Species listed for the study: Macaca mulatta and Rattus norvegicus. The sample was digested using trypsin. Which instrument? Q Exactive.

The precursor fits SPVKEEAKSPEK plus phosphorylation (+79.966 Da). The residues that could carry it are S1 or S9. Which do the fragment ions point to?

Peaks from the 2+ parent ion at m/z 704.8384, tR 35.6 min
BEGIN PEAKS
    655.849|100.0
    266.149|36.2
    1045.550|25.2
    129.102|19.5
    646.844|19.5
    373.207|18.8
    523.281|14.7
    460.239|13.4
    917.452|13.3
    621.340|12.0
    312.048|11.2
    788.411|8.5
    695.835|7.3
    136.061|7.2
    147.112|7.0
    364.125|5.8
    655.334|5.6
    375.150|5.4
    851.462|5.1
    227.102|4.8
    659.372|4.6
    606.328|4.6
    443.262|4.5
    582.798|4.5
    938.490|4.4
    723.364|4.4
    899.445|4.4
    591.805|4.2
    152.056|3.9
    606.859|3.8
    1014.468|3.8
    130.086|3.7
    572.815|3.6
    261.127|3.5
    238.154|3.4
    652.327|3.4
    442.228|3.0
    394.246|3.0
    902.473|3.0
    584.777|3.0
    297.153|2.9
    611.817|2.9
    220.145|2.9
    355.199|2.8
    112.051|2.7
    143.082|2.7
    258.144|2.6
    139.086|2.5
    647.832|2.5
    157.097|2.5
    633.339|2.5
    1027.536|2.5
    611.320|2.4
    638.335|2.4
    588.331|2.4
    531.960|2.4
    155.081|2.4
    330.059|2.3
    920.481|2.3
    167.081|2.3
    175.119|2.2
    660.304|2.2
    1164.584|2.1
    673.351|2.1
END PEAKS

The evidence from y4 at 460.239, y8 at 917.452 and y9 at 1045.550 fits S1 and not S9. Site assignment: S1 (S[Phospho]PVKEEAKSPEK).

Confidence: very strong
Peak identities:
  129.102 y1-H2O
  130.086 y1-NH3
  147.112 y1
  167.081 b2-H3PO4
  227.102 internal PE
  258.144 y2-H2O
  266.149 b3-H3PO4
  355.199 y3-H2O
  364.125 b3
  373.207 y3
  394.246 b4-H3PO4
  442.228 y4-H2O
  460.239 y4
  523.281 y9 2+
  572.815 y10 2+
  582.798 b11-H3PO4 2+
  588.331 y5
  621.340 y11 2+
  652.327 b6-H3PO4
  655.849 prec-H3PO4 2+
  659.372 y6
  695.835 prec-H2O 2+
  723.364 b7-H3PO4
  788.411 y7
  851.462 b8-H3PO4
  899.445 y8-H2O
  917.452 y8
  938.490 b9-H3PO4
  1027.536 y9-H2O
  1045.550 y9
  1164.584 b11-H3PO4